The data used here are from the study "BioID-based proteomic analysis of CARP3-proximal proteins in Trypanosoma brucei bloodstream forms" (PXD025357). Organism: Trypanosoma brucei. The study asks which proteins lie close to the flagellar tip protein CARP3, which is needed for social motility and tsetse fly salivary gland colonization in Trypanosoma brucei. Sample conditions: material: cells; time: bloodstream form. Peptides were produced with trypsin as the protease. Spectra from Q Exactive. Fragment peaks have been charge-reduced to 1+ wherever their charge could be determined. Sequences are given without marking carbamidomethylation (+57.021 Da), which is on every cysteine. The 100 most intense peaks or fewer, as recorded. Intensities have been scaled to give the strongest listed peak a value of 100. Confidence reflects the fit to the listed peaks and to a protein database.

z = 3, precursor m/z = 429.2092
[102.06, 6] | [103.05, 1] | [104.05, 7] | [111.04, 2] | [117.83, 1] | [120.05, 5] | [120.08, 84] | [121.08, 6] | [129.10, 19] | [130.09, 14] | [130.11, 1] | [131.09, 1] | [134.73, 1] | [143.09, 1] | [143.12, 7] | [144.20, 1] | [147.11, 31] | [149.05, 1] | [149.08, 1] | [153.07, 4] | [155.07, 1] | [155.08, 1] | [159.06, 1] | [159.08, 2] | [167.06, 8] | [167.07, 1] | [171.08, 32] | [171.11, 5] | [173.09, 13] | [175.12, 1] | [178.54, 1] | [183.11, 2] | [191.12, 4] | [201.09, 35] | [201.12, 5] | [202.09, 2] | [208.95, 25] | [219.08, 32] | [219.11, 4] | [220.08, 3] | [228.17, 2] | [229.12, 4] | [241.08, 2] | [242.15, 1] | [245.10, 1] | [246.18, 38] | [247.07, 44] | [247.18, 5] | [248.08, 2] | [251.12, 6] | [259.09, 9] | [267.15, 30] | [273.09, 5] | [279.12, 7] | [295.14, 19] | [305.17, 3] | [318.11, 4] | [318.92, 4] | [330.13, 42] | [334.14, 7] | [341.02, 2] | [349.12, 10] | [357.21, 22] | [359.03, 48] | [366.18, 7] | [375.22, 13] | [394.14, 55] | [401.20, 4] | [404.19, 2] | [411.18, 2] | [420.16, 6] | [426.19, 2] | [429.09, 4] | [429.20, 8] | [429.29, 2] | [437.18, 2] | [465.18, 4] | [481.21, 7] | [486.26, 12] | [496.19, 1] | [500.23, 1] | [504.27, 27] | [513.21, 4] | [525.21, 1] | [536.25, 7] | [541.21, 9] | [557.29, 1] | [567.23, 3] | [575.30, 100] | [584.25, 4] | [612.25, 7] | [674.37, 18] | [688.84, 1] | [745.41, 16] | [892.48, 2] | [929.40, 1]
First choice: DMFFAVAEEVK, 0.99
Modified residues: none
Cleavages seen: 9 of 10
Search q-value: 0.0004
From protein: Acetyl-CoA carboxylase, putative (Tb08.10K10.720, Q57YR7)
Protein's organism: Trypanosoma brucei
Order taken from the database: D1-M2
Fragment matches: y5 575.30 | Imm-F 120.08 | b3 394.14 | b2 247.07 | internal-AEE 330.13 | y2 246.18 | internal-AE 201.09 | a2 219.08 | y1 147.11 | internal-FF-28 267.15 | y4 504.27 | y3-18 357.21 | internal-FF 295.14 | y1-18 129.10 | y6 674.37 | y7 745.41 | y1-17 130.09 | internal-AE-28 173.09 | y3 375.22 | y4-18 486.26 | b4 541.21 | internal-EE 259.09 | internal-VAEE 429.20 | internal-FFA 366.18 | internal-MF 279.12 | internal-AV-28 143.12 | b5 612.25 | Imm-M 104.05 | Imm-E 102.06 | internal-MF-28 251.12 | Imm-F M+1 121.08 | internal-EV-28 201.12 | internal-AV 171.11 | y2 M+1 247.18 | internal-FA 219.11 | internal-EV 229.12 | a4 513.21 | internal-FA-28 191.12 | a5 584.25 | a2 M+1 220.08 | y2-18 228.17 | b2 M+1 248.08 | internal-EE-18 241.08 | y8 892.48 | internal-AE M+1 202.09 | internal-MFF 426.19 | y5-18 557.29 | y1-17 M+1 131.09 | internal-AVA 242.15 | y1-18 M+1 130.11